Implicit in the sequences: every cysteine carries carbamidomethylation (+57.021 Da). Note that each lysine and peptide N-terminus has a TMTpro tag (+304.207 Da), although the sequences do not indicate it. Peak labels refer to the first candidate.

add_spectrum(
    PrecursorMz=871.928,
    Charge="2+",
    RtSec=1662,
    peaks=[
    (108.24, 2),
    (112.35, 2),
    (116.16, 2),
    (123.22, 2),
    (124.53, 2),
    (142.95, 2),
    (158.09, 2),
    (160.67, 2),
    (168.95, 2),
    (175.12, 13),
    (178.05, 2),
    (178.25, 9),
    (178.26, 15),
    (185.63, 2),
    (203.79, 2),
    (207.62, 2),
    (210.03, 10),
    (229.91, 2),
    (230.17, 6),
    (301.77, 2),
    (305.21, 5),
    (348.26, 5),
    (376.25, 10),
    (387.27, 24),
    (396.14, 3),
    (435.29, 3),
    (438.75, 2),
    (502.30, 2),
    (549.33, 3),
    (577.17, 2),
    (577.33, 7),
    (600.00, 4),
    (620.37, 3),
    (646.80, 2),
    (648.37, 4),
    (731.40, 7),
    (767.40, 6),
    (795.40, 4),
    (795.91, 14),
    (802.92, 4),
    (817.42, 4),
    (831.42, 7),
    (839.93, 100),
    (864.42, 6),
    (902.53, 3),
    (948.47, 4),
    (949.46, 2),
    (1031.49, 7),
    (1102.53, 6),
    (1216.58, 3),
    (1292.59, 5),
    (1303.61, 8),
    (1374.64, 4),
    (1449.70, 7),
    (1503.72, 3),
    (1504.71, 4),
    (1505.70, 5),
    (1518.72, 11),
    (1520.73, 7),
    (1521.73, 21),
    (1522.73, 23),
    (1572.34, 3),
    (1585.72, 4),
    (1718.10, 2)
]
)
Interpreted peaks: parent-CH4SO++ at 839.93, y3+ at 387.27, y1+ at 175.12, b1+ at 376.25, y12-CH4SO+ at 1303.61, y9-CH4SO+ at 1031.49, b5-CH4SO+ at 731.40, b3+ at 577.33, a5+ at 767.40, y10-CH4SO+ at 1102.53, a1+ at 348.26, b10-CH4SO+ at 1292.59, intact tag at 305.21, b4+ at 648.37, b5+ at 795.40, y7+ at 817.42, a2+ at 435.29, a4+ at 620.37, y11-CH4SO+ at 1216.58, a3+ at 549.33, y4+ at 502.30, y1-NH3+ at 158.09
Candidate: ASNAM[Oxidation]MSNNDLVR
Confidence in the match: 0.98
Modified residues: oxidation on M5; Molecular formula: C63[13C]7H120N20[15N]2O25S2; Matched intensity: 52%; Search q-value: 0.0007; Protein: Tropomodulin-1 (Tmod1, P49813); Position in protein: 328-340; Organism: Mus musculus; Measured neutral mass: 1741.841 Da; Order not shown by the fragments: S2-N3, S7-N9, L11-V12

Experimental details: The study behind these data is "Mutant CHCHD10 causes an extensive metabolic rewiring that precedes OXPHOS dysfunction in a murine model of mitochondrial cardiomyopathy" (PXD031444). This one is from Mus musculus. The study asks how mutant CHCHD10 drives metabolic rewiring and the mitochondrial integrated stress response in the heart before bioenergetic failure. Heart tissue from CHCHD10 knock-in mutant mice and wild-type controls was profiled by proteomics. Enzyme: trypsin. Spectra were recorded on Orbitrap Fusion Lumos using HCD fragmentation.